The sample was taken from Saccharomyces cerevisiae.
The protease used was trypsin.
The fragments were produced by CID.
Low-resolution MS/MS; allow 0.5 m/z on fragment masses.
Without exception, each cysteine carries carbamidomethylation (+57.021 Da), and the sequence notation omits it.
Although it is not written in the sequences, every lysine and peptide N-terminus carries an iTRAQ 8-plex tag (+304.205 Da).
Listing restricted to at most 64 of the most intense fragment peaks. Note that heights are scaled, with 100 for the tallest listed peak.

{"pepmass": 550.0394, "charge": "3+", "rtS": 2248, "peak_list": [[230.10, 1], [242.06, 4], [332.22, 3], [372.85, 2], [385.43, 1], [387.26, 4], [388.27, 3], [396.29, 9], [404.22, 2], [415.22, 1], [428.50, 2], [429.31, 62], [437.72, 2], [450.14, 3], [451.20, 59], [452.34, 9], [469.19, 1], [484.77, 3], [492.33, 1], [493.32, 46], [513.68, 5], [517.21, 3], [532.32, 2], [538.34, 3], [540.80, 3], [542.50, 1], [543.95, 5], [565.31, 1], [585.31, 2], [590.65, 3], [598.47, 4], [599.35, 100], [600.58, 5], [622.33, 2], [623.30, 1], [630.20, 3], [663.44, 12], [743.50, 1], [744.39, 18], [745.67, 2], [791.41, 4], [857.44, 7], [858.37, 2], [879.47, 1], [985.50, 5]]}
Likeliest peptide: VILNIQLVK
ID confidence: firm
Close rivals: -
Calculated monoisotopic mass: 1647.0908 Da; Precursor error: +3.4 ppm; Bond coverage: 6 of 8; Taxon: Saccharomyces cerevisiae; Neutral mass: 1647.096 Da; Stretches of unproven order: V1-I2, L7-V8
Assigned peaks:
| m/z | ion |
|---|---|
| 599.35 | b8++ |
| 429.31 | b5++ |
| 451.20 | y1 |
| 493.32 | b6++ |
| 744.39 | b4 |
| 663.44 | y3 |
| 452.34 | y1 13C |
| 396.29 | y4++ |
| 857.44 | b5 |
| 543.95 | precursor-H2O+++ |
| 985.50 | b6 |
| 791.41 | y4 |
| 517.21 | b2 |
| 630.20 | b3 |
| 332.22 | y3++ |
| 540.80 | b7-H2O++ |
| 372.85 | b4++ |
| 858.37 | b5 13C |